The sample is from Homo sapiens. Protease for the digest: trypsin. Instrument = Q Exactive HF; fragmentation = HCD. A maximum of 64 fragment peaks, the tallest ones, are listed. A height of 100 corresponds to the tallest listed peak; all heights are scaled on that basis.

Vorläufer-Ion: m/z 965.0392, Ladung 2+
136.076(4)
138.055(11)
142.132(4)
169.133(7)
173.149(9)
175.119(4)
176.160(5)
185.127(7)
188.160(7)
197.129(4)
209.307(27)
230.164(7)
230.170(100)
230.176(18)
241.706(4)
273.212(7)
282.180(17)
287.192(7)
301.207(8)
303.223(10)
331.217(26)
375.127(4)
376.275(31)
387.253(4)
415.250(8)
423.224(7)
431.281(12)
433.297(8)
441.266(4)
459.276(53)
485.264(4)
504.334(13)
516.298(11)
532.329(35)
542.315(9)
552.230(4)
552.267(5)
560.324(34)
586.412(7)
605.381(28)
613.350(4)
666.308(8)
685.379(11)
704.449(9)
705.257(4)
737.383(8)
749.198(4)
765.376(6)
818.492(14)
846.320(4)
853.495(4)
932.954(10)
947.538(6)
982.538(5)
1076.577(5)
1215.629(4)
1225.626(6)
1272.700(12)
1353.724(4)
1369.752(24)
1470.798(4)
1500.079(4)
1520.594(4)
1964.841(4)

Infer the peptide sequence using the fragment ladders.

The precursor at m/z 965.0392 with charge 2+ has a neutral mass of 1928.064 Da.

From the C-terminus, the y series, with water plus one proton (19.018) as its origin:
y1 376.275: +357.257 = K(+229.16)
y2 504.334: +128.059 = Q
y3 605.381: +101.047 = T
y4 704.449: +99.068 = V
y5 818.492: +114.043 = N
y6 947.538: +129.046 = E
y7 1076.577: +129.039 = E
y9 1272.700: +196.123 = a gap that could be P + V
y10 1369.752: +97.052 = P
y11 1470.798: +101.046 = T
The last y ion falls 458.27 short of MH+, which corresponds to a gap that could be Q + T, after taking off the terminal +229.16

Start at 1.007 (a proton) and follow the b series from the N-terminus:
b1 331.217: +330.210 = T with the terminal +229.16
b2 459.276: +128.059 = Q
b3 560.324: +101.048 = T
b? 853.495: +293.171 = a gap that could be H + R
b? 982.538: +129.043 = E
b? 1225.626: +243.088 = a gap that could be D + Q, or E + N, or G + W

What the steps support is [TMT6plex]-TQTP(196.123 Da)EENVTQK[TMT6plex]; they leave the rest open.

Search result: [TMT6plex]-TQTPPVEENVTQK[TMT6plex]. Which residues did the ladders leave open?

PV accounts for the 196.123 gap (calc. 196.121).
Total: 1928.062 Da calculated, 1928.064 Da from the precursor.

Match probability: 99%
Assignments:
m/z 376.28: y1
m/z 504.33: y2
m/z 605.38: y3
m/z 704.45: y4
m/z 818.49: y5
m/z 947.54: y6
m/z 1076.58: y7
m/z 1272.70: y9
m/z 1369.75: y10
m/z 685.38: y10^2
m/z 1470.80: y11
m/z 331.22: b1
m/z 459.28: b2
m/z 560.32: b3
m/z 853.50: b6
m/z 982.54: b7
m/z 1225.63: b9
m/z 441.27: b2-H2O
m/z 542.32: b3-H2O
m/z 303.22: a1
m/z 431.28: a2
m/z 532.33: a3
m/z 169.13: int. PV-CO
m/z 197.13: int. PV
m/z 423.22: int. PPVE
m/z 552.27: int. PPVEE
m/z 666.31: int. PPVEEN
m/z 230.17: cleaved tag